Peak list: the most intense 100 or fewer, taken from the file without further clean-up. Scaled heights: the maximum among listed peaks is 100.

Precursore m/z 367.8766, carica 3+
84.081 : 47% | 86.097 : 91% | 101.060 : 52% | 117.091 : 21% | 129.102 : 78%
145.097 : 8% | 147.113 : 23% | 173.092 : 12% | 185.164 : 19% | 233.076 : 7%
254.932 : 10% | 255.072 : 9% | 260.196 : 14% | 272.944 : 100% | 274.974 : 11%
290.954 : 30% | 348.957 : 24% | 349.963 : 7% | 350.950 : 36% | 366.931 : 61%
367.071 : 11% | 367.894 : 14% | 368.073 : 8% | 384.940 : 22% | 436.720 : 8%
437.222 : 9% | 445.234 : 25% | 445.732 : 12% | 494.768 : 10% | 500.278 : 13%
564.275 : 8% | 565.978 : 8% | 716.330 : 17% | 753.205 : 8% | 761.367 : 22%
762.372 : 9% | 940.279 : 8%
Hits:
1. LVKDQEEIK - 0.99
Mods: none
Bonds covered: 5 of 8
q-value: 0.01
Observed mass: 1100.608 Da
Residues the ladder does not order: D4-E7
What each peak is: L/I immonium (86.097), y1-18 (129.102), K-17 immonium (84.081), y7^2+ (445.234), y1 (147.113), y6 (761.367), a2 (185.164), y2 (260.196), y7^2+ M+1 (445.732), y8^2+ (494.768), y6 M+1 (762.372), y7-17^2+ (436.720)

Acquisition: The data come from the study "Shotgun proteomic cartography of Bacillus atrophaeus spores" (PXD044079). This one is from Bacillus atrophaeus ATCC 9372. Sample conditions: strain: ATCC 9372; material: spores; extract: SDS-PAGE single band, trypsin digest. Digestion protease: trypsin. Mass spectrometer: Q Exactive HF.